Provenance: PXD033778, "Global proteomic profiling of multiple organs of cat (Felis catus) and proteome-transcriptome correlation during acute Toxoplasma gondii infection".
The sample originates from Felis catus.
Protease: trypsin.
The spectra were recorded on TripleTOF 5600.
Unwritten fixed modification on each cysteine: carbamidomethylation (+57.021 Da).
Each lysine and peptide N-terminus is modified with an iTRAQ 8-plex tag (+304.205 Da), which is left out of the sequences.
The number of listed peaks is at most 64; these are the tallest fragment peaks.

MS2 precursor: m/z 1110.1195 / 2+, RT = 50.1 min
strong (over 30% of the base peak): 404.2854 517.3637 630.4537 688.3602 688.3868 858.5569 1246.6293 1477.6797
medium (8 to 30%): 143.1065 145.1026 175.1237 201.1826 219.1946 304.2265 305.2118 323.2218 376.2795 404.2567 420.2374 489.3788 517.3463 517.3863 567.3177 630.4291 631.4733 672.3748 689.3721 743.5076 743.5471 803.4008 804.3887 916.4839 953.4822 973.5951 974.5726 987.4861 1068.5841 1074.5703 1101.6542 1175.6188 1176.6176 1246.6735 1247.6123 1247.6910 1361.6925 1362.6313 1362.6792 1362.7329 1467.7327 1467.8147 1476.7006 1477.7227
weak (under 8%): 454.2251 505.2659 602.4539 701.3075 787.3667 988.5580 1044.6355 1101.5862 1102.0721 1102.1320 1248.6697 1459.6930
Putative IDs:
1) VLILDDATSALDANSQLR | 99%
Mods: only the fixed ones | Calculated monoisotopic mass: 2218.2112 Da | Matched intensity: 46% | Cleavages seen: 12 of 17 | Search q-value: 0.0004 | Residues the ladder does not order: S9-A10, A13-L17
Marked peaks: 175.1237 = y1+, 376.2795 = a1+, 404.2854 = b1+, 489.3788 = a2+, 517.3637 = b2+, 602.4539 = a3+, 630.4537 = b3+, 688.3868 = y6+, 743.5471 = b4+, 803.4008 = y7+, 858.5569 = b5+, 916.4839 = y8+, 973.5951 = b6+, 1044.6355 = b7+, 1074.5703 = y10+, 1101.5862 = precursor-NH3++, 1175.6188 = y11+, 1246.6293 = y12+, 1361.6925 = y13+, 1459.6930 = y14-NH3+, 1476.7006 = y14+